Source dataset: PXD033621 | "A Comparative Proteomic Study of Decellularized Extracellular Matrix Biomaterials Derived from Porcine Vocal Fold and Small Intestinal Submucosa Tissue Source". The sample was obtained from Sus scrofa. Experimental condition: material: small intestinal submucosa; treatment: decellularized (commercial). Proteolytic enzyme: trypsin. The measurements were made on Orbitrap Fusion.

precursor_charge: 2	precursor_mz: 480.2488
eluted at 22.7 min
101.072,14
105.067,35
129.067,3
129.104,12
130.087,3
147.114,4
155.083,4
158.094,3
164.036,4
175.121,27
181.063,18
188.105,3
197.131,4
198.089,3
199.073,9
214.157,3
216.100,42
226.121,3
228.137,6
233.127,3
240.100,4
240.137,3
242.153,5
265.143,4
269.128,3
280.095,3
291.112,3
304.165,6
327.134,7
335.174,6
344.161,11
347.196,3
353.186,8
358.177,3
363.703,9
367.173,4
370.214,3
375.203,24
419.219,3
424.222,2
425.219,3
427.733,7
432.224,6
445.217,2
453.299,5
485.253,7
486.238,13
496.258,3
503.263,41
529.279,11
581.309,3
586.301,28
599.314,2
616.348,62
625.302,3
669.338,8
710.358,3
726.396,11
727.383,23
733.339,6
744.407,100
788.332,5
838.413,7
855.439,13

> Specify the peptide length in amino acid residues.
Its length is 8 residues.

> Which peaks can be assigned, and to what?
y1 +R = 175.12, y2 +E = 304.17, y3 +A = 375.20, y4 +Q = 503.26, y5 +L = 616.35, y6 +Q = 744.41, b2 +SQ = 216.10, b3 +Q = 344.16, y1-NH3 = 158.09, y3-NH3 = 358.18, y4-H2O = 485.25, y4-NH3 = 486.24, y6-H2O = 726.40, y6-NH3 = 727.38, y6-H2O^2+ = 363.70, y7-NH3 = 855.44, y7-H2O^2+ = 427.73, b2-H2O = 198.09, b2-NH3 = 199.07, b3-NH3 = 327.13, a2 = 188.11, int(QL-CO) = 214.16, int(QL) = 242.15, int(QQL) = 370.21, Q immonium = 101.07

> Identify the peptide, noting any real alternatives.
SQQLQAER (high)